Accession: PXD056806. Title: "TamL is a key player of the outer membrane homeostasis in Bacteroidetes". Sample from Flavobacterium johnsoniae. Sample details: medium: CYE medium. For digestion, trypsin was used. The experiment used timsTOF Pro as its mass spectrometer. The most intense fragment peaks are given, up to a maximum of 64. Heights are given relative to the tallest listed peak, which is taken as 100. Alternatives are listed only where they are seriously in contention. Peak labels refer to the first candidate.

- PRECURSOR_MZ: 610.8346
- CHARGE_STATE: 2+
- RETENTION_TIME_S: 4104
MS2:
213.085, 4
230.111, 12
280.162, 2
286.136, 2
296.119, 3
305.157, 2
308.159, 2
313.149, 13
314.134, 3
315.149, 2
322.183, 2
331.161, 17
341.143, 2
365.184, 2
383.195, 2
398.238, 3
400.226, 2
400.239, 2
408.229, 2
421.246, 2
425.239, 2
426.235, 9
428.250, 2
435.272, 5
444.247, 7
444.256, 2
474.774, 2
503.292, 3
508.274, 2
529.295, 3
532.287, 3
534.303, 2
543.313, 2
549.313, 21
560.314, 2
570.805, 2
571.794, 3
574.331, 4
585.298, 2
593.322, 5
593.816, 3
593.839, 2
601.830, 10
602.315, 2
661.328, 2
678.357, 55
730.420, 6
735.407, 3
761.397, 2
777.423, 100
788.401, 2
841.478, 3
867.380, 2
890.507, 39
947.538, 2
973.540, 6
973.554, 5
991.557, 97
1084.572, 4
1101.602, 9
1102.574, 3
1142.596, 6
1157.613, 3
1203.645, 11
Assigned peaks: [(593.32, "y5"), (777.42, "y7"), (890.51, "y8"), (991.56, "y9"), (560.31, "y10++"), (230.11, "b2"), (331.16, "b3"), (444.25, "b4"), (973.55, "y9-H2O"), (1101.60, "y10-H2O"), (1102.57, "y10-NH3"), (213.09, "b2-NH3"), (313.15, "b3-H2O"), (314.13, "b3-NH3"), (426.24, "b4-H2O"), (601.83, "parent-H2O++"), (602.32, "parent-NH3++")]
Proposed sequence: TQTLALLAMMK
Estimated probability: 40%
Also possible: none of these (60%)